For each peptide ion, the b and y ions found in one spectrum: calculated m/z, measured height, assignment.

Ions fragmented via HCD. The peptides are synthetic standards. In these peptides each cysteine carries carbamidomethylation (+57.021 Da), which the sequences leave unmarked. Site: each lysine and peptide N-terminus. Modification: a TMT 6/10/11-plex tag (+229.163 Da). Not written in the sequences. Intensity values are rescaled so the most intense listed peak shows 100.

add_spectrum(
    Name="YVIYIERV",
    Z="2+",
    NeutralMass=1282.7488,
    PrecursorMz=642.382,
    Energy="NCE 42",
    msms=[(118.086,4,"y1"),(274.187,29,"y2"),(393.234,62,"b1"),(403.230,5,"y3"),(492.302,73,"b2"),(516.314,6,"y4"),(605.386,100,"b3"),(679.377,12,"y5"),(768.449,70,"b4"),(792.461,25,"y6"),(881.533,15,"b5"),(891.530,13,"y7"),(1010.576,10,"b6")]
)

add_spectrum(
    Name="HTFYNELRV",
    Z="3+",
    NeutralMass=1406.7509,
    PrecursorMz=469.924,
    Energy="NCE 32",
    msms=[(118.086,2,"y1"),(184.118,13,"b1++"),(234.642,36,"b2++"),(274.187,10,"y2"),(308.176,20,"b3++"),(367.229,76,"b1"),(387.271,49,"y3"),(389.708,6,"b4++"),(397.214,2,"y6++"),(446.729,8,"b5++"),(468.277,98,"b2"),(511.251,3,"b6++"),(516.314,36,"y4"),(615.345,53,"b3"),(630.357,100,"y5"),(778.409,7,"b4"),(793.420,75,"y6"),(892.451,2,"b5"),(940.489,7,"y7"),(1041.536,1,"y8")]
)

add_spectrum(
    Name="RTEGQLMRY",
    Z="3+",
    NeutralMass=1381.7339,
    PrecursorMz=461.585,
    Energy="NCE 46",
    msms=[(182.081,10,"y1"),(193.639,16,"b1++"),(244.163,4,"b2++"),(308.684,18,"b3++"),(337.195,27,"b4++"),(338.182,16,"y2"),(386.271,5,"b1"),(401.224,100,"b5++"),(457.766,12,"b6++"),(469.223,38,"y3"),(487.319,5,"b2"),(582.307,32,"y4"),(616.362,7,"b3"),(673.383,37,"b4"),(710.365,6,"y5"),(767.387,20,"y6"),(801.442,44,"b5"),(896.429,7,"y7"),(914.526,3,"b6"),(997.477,7,"y8")]
)

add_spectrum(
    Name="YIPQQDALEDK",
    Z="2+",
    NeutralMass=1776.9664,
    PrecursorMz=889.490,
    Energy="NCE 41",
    msms=[(376.276,39,"y1"),(393.234,100,"b1"),(491.303,10,"y2"),(506.318,24,"b2"),(620.345,10,"y3"),(731.429,2,"b4"),(733.429,6,"y4"),(804.466,11,"y5"),(919.493,4,"y6"),(974.514,4,"b6"),(1045.552,2,"b7"),(1047.552,2,"y7"),(1272.663,5,"y9")]
)